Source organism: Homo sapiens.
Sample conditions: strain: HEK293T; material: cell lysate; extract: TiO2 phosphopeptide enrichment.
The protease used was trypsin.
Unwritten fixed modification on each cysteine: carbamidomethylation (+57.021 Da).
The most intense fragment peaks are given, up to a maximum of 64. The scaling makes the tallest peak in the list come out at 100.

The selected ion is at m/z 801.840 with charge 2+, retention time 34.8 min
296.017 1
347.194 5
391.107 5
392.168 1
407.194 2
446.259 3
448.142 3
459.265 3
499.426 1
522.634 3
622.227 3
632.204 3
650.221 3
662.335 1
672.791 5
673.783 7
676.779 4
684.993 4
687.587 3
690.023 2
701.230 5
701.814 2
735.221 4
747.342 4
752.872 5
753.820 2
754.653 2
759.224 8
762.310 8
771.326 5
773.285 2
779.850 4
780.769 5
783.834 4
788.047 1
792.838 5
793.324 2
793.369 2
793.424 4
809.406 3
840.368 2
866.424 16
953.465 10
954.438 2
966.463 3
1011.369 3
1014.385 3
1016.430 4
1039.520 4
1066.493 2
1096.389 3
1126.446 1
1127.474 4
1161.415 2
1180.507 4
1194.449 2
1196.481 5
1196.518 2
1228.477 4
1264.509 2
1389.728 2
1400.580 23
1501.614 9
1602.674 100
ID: TTGFY(ph)SGFSEVAEK, probability 0.99
Modifications: phosphorylation on Y5; Monoisotopic mass: 1601.6651 Da; Explained intensity: 55%; Backbone bonds with an ion: 9 of 13; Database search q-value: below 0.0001; From protein: AT-rich interactive domain-containing protein 4B (ARID4B, Q4LE39); Measured neutral mass: 1601.665 Da; Order not shown by the fragments: G3-F4, S9-E10, A12-K14
Peak annotations: 347.194 [y3], 407.194 [b4], 446.259 [y4], 622.227 [a5], 632.204 [b5-H2O], 650.221 [b5], 662.335 [y6], 792.838 [parent-H2O²⁺], 793.324 [parent-NH3²⁺], 809.406 [y7], 866.424 [y8], 953.465 [y9], 1196.481 [y10], 1400.580 [y12], 1501.614 [y13], 1602.674 [parent]